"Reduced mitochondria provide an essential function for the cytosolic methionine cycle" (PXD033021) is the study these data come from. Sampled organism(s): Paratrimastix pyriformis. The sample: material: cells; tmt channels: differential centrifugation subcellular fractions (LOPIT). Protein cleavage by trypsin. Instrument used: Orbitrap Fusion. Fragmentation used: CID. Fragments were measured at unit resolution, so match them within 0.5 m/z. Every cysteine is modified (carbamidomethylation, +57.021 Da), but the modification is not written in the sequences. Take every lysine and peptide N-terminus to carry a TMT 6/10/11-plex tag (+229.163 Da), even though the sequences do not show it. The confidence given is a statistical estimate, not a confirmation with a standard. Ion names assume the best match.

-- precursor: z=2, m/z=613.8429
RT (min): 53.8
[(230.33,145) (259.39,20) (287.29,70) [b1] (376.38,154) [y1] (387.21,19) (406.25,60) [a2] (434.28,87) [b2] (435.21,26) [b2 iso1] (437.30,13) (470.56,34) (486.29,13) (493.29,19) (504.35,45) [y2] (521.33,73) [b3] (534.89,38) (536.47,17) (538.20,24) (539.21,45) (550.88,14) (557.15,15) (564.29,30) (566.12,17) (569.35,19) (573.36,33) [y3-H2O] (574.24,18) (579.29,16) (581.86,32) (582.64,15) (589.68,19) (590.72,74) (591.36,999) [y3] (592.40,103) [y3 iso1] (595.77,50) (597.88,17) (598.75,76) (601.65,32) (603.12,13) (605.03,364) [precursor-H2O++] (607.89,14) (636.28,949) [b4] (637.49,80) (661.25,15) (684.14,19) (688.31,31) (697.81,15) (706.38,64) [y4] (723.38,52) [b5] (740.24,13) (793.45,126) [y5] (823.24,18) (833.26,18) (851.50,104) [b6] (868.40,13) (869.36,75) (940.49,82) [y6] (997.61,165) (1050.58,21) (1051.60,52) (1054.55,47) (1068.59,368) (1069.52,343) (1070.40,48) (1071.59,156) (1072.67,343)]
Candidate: GFSDSQK - very high
PTMs: only the fixed ones
Chemical formula: C48[13C]8H89N11[15N]2O17
Monoisotopic mass: 1225.6708 Da
Precursor error: +0.3 ppm
Matched intensity: 56%
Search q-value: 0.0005
From protein: Syntaxin 16 (PAPYR_8240, A0ABQ8UCJ2)
Stretches of unproven order: none